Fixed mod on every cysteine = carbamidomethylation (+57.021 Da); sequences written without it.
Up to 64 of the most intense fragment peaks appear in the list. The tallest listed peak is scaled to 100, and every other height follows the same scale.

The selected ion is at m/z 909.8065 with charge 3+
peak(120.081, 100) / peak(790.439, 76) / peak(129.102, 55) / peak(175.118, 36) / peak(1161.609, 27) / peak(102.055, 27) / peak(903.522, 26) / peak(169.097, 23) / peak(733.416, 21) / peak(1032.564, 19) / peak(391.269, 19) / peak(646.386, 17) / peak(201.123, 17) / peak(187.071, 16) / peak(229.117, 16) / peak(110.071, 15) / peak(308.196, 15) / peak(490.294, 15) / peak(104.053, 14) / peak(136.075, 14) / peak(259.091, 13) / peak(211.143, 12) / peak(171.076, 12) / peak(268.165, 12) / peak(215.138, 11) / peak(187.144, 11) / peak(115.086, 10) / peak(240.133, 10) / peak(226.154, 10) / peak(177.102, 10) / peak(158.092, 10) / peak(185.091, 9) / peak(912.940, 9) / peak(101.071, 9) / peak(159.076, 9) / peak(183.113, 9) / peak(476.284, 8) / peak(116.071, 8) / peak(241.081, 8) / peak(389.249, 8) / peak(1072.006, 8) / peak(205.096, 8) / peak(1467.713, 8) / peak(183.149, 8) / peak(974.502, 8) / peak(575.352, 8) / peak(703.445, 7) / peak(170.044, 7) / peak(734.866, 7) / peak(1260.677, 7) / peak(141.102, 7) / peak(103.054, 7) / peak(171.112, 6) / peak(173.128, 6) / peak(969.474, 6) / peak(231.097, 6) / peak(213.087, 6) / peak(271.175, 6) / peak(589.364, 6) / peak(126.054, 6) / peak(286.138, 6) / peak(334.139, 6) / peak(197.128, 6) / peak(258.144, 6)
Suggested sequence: KPPLPAVGGMEGFGEVEEIGSGVTTLR, probability 0.99
Monoisotopic mass: 2726.3949 Da
Share of listed intensity explained: 78%
Neutral mass: 2726.398 Da
Order not shown by the fragments: K1-P2, P3-V7, G8-E15, T25-L26
Assignments: y1 = 175.118, y3 = 389.249, y4 = 490.294, y5 = 589.364, y6 = 646.386, y7 = 733.416, y8 = 790.439, y9 = 903.522, y10 = 1032.564, y11 = 1161.609, y12 = 1260.677, b2 = 226.154, b7 = 703.445, b15 = 1467.713, b18^2 = 912.940, y1-NH3 = 158.092, y2-NH3 = 271.175, int. PA-CO = 141.102, int. EG-CO = 159.076, int. PA = 169.097, int. AV = 171.112, int. VT-CO = 173.128, int. GF-CO = 177.102, int. VT-H2O = 183.113, int. PL-CO = 183.149, int. EG = 187.071, int. TL-CO = 187.144, int. TL-H2O = 197.128, int. VT = 201.123, int. GF = 205.096, int. PL = 211.143, int. TL = 215.138, int. EV = 229.117, int. EE-CO = 231.097, int. IGS-H2O = 240.133, int. EE-H2O = 241.081, int. IGS = 258.144, int. EE = 259.091, int. PAV = 268.165, int. GEV = 286.138, int. PPL = 308.196, int. EGF = 334.139, int. PPLPA = 476.284, int. PPLPAV = 575.352, E immonium = 102.055, M immonium = 104.053, F immonium = 120.081

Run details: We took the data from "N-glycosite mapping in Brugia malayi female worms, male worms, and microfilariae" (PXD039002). The specimen is from Brugia malayi. Recorded for this sample: material: whole worms; time: adult male; treatment: PNGase F deglycosylation in 18O water; extract: total tryptic peptides (no enrichment). For digestion, trypsin was used. For these measurements the instrument was Q Exactive.